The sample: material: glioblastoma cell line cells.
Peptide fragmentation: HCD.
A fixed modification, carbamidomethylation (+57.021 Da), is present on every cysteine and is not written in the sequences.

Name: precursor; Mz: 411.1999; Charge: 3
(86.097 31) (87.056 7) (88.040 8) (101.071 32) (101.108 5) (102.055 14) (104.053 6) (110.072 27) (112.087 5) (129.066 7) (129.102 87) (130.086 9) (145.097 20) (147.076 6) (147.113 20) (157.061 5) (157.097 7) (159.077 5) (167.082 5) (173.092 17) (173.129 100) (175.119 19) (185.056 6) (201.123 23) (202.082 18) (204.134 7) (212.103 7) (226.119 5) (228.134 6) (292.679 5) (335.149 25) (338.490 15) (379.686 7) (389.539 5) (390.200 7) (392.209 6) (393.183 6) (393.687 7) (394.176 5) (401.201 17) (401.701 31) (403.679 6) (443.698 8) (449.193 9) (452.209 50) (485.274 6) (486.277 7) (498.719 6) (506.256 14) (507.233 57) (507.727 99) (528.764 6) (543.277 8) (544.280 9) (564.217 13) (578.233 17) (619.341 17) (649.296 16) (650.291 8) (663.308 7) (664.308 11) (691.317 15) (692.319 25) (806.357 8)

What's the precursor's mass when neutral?
1230.578 Da; that is (m/z − 1.00728) times 3.

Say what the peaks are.
mz,ion
175.119,y1 +R
335.149,y2 +C
449.193,y3 +N
564.217,y4 +D
692.319,y5 +K
806.357,y6 +N
403.679,y6^2
452.209,y7^2 +P
201.123,b2 +TV
443.698,y7-NH3^2
507.233,y8-H2O^2
507.727,y8-NH3^2
173.129,a2
212.103,int PN
226.119,int QP
228.134,int VQ
87.056,imm N
88.040,imm D
101.071,imm Q
101.108,imm K
112.087,imm R-NH3

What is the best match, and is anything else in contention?
TVQPNKDNCR, secure